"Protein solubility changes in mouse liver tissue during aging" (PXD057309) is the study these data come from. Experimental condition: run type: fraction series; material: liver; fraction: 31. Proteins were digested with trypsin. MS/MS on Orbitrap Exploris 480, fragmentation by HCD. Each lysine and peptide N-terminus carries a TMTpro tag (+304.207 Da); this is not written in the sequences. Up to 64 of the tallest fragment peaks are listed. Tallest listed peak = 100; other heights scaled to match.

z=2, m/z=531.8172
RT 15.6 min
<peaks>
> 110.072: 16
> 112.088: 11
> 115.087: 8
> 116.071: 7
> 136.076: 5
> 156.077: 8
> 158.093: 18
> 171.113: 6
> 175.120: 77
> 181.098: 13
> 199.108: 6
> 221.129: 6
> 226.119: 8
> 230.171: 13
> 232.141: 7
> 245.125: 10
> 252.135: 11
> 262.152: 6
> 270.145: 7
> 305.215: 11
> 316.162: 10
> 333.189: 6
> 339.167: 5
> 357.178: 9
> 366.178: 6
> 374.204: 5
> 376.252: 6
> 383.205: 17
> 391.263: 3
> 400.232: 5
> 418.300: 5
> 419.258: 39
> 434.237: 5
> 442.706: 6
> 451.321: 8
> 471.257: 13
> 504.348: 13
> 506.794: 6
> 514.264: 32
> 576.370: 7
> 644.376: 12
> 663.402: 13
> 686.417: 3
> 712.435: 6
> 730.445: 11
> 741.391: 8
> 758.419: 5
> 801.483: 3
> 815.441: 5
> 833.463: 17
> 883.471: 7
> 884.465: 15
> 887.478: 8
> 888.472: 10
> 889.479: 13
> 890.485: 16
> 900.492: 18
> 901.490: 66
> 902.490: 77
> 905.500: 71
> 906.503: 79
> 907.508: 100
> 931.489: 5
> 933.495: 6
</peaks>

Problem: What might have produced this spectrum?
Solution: NLPTASR
Assignment confidence: very strong, 98%

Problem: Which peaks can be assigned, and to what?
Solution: y1 +R (175.120); y2 +S (262.152); y3 +A (333.189); y4 +T (434.237); y6 +LP (644.376); b1 +N (419.258); b4 +LPT (730.445); b5 +A (801.483); y1-NH3 (158.093); y2-NH3 (245.125); y3-NH3 (316.162); y5-NH3 (514.264); b4-H2O (712.435); a1 (391.263); a2 (504.348); int(PTA-H2O) (252.135); int(PTA) (270.145); int(PTAS) (357.178); R-NH3 immonium (112.088); tag ion (305.215)

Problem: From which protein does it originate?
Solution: RAD50-interacting protein 1 (Rint1, Q8BZ36), residues 495 to 501.

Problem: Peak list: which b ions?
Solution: b1, b4 and b5.